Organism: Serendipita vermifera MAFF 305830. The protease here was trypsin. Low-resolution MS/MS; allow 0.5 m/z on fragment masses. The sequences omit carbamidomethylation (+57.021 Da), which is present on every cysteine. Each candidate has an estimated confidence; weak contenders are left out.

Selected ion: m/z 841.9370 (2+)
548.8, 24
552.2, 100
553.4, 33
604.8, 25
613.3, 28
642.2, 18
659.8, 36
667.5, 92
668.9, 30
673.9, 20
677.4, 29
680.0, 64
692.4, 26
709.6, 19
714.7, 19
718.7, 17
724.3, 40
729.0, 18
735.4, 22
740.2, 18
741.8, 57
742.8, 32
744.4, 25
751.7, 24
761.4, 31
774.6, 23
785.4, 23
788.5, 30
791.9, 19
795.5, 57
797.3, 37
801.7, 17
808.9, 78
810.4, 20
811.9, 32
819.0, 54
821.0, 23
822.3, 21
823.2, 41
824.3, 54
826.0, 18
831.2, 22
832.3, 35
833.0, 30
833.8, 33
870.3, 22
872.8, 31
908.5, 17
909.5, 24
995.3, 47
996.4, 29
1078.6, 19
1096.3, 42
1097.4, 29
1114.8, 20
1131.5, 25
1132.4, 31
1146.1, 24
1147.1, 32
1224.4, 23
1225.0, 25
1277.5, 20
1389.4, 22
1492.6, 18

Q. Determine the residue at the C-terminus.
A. R = arginine.

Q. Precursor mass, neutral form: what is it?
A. 1681.859 Da [(m/z − 1.00728) × 2].

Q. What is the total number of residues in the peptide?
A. 14 amino acid residues.

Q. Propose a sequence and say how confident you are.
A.
- SLEEQTSLKDYITR, very high, 99%

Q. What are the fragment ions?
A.
552.2,y4+
795.5,y6+
741.8,y12++
995.3,y8+
1096.3,y9+
553.4,y4+ isotope
833.0,precursor-H2O++
996.4,y8+ isotope
1097.4,y9+ isotope
677.4,y11++
1131.5,b10+
548.8,y9++
1224.4,y10+
870.3,b8-H2O+
1277.5,b11-NH3+
908.5,y7+

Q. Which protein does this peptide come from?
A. Histidine kinase/HSP90-like ATPase domain-containing protein (M408DRAFT_70506, A0A0C2XFH3), residues 443 to 456.